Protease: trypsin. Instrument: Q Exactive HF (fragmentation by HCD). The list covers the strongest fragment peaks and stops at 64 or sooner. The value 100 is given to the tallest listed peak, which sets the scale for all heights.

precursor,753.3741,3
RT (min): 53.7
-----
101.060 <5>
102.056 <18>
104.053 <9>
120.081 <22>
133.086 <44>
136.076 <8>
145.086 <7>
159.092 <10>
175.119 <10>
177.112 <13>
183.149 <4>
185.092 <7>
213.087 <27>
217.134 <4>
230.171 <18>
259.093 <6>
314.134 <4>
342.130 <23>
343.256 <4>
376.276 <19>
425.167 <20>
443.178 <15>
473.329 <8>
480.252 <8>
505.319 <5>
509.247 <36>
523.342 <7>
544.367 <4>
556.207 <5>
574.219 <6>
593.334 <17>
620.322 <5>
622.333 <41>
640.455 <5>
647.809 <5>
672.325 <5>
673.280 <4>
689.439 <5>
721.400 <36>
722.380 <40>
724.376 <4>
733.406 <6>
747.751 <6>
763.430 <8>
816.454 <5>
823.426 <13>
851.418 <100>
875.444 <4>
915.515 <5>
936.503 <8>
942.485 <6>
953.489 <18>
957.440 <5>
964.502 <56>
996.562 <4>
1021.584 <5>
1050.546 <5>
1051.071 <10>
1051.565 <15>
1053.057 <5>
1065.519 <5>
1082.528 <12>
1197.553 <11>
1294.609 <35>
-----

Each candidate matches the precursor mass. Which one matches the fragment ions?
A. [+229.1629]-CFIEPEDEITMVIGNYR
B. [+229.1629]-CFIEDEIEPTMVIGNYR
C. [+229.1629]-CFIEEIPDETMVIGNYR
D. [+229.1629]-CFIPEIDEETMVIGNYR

C, [+229.1629]-CFIEEIPDETMVIGNYR. b and y ions with a match: 8 for A, 9 for B, 14 for C and 8 for D.

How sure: 0.99
Peak annotations: b(5) = 851.418, b(6) = 964.502, y(5) = 622.333, b(4) = 722.380, y(4) = 509.247, y(6) = 721.400, y(11) = 1294.609, int PD = 213.087, int PDE = 342.130, imm F = 120.081, y(8) = 953.489, tag ion = 230.171, imm E = 102.056, b(3) = 593.334, int PDET = 443.178, a(5) = 823.426, y(9) = 1082.528, y(10) = 1197.553, y(1) = 175.119, imm M = 104.053, a(6) = 936.503, b(2) = 480.252, imm Y = 136.076, int PD-CO = 185.092, int EE = 259.093, int PDETM = 574.219, y(11)^2 = 647.809